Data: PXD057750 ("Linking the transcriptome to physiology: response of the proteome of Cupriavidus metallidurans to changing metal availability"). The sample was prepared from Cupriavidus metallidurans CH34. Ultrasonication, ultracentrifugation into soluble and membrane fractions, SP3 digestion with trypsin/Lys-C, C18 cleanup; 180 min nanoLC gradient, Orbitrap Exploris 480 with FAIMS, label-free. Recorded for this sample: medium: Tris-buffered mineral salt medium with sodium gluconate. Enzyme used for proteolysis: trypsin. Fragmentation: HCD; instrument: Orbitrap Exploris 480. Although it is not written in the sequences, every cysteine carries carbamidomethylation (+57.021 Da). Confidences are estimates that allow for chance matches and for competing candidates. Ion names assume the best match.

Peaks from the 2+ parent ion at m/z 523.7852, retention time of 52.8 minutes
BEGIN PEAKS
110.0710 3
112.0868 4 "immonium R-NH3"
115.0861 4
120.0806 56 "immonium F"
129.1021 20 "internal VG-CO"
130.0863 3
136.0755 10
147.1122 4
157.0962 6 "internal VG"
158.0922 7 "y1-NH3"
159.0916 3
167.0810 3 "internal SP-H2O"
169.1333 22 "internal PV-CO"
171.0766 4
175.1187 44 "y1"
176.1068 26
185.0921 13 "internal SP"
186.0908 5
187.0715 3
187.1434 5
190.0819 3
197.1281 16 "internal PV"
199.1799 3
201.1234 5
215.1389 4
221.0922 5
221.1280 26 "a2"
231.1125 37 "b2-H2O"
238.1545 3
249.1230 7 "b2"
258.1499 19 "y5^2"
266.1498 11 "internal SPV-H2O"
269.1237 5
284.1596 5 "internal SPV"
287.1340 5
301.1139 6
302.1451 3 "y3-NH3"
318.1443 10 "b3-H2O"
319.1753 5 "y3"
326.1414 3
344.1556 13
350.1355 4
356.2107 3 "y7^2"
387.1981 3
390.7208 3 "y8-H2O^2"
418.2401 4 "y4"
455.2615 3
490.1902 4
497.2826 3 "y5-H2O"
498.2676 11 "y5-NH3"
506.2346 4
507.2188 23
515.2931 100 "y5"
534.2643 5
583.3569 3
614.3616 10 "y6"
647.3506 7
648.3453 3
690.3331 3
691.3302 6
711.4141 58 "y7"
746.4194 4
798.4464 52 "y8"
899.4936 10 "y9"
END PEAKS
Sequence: FTSPVPVGSR
Match probability: 99%
PTMs: none | Monoisotopic mass: 1045.5556 Da | Cleavages seen: 8 of 9 | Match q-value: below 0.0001 | Protein's organism: Cupriavidus metallidurans | Neutral mass: 1045.556 Da
Probable co-eluting peptide: DGQVIFPDR, 2+, precursor 523.77. Ions: b3 301.1139, y3 387.1981, y4 534.2643, y5 647.3506, y6 746.4194